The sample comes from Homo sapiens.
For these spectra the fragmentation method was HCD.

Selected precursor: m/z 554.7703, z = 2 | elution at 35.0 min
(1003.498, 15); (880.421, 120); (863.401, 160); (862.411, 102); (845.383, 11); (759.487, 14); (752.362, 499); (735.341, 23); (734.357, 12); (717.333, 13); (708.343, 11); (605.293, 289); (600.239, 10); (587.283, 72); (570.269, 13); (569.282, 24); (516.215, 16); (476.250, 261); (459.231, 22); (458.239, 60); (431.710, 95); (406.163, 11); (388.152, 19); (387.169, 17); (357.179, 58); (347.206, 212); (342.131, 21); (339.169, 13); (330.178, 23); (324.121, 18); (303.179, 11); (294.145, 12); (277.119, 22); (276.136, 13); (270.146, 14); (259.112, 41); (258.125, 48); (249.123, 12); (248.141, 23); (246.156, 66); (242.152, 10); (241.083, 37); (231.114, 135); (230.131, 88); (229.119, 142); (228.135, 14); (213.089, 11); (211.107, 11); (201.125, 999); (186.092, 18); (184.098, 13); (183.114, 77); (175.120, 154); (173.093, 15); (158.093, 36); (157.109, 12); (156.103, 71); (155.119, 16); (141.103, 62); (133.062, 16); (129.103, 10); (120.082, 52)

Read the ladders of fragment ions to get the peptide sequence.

The precursor ion at m/z 554.7703 carries charge 2+, so its neutral mass is 1107.526 Da.

Reading the y ions from the C-terminus, with water plus a proton (19.018) as the start:
y1 175.120: +156.102 = R
y2 246.156: +71.036 = A
y3 347.206: +101.050 = T
y4 476.250: +129.044 = E
y5 605.293: +129.043 = E
y6 752.362: +147.069 = F
y7 880.421: +128.059 = Q
Difference between MH+ and the last y ion: 228.11 = maybe D + L/I, or E + V, or M + P; order not shown

b series (read from the N-terminus; start 1.007, a proton):
b2 229.119: +228.112 = maybe D + L/I, or E + V, or M + P; order not shown
b3 357.179: +128.060 = Q

Sequence with mass gaps: [228.112]QFEETAR.

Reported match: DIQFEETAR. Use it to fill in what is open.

- DI: calculated 228.111, observed 228.112
Calculated mass 1107.520 Da; observed 1107.526 Da.

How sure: high, 99%
Peak annotations: 120.08 = imm F, 157.11 = y1-H2O, 158.09 = y1-NH3, 173.09 = TA internal, 175.12 = y1, 201.13 = a2, 211.11 = b2-H2O, 229.12 = b2, 242.15 = IQ internal, 246.16 = y2, 248.14 = QF-CO internal, 249.12 = FE-CO internal, 276.14 = QF internal, 277.12 = FE internal, 294.15 = y5-H2O++, 330.18 = y3-NH3, 339.17 = b3-H2O, 347.21 = y3, 357.18 = b3, 388.15 = FEE-H2O internal, 406.16 = FEE internal, 431.71 = y7-H2O++, 458.24 = y4-H2O, 476.25 = y4, 587.28 = y5-H2O, 605.29 = y5, 734.36 = y6-H2O, 735.34 = y6-NH3, 752.36 = y6, 862.41 = y7-H2O, 863.40 = y7-NH3, 880.42 = y7